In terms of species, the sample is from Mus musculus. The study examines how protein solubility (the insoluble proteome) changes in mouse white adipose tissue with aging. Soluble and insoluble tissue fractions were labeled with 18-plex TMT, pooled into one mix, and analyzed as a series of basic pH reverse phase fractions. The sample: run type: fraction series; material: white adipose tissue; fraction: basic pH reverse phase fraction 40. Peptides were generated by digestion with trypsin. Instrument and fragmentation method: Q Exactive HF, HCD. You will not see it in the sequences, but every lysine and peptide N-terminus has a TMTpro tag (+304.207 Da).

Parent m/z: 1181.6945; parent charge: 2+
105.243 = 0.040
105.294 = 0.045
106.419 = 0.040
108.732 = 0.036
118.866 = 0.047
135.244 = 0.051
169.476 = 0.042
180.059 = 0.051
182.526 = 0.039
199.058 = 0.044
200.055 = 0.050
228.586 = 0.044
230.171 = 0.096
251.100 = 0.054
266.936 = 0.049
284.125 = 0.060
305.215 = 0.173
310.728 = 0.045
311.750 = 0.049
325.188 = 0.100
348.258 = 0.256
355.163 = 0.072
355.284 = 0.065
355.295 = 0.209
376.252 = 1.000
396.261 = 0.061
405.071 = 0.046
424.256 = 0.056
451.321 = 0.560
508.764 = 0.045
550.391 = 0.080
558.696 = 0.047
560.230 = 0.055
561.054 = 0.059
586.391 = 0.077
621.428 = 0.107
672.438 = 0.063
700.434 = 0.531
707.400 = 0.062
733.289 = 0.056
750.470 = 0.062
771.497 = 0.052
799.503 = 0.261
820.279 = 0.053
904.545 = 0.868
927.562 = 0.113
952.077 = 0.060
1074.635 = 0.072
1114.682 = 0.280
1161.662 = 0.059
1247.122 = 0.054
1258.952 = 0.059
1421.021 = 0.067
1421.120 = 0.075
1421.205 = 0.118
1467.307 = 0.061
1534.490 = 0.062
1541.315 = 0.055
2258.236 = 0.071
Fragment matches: y_1 +K (451.321); y_2 +V (550.391); y_3 +A (621.428); y_4 +E (750.470); y_6 +PG (904.545); y_8 +PL (1114.682); b_1 +A (376.252); b_3 +PL (586.391); b_4 +N (700.434); b_5 +V (799.503); b_6 +Q (927.562); b_7 +F (1074.635); b_8 +S (1161.662); a_1 (348.258); a_4 (672.438); internal-PGE (284.125); internal-PLN (325.188); internal-PGEA (355.163); internal-PLNV (424.256); tag ion (305.215)
Candidate: APLNVQFSSPLPGEAVK (confident, 99%)
Molecular formula: C96[13C]14H178N22[15N]4O30
Explained intensity: 68%
Bond coverage: 13 of 16
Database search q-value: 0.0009
Source protein: Filamin-B (Flnb, Q80X90)
Neutral mass: 2361.374 Da
Order taken from the database: P2-L3, P10-L11, P12-G13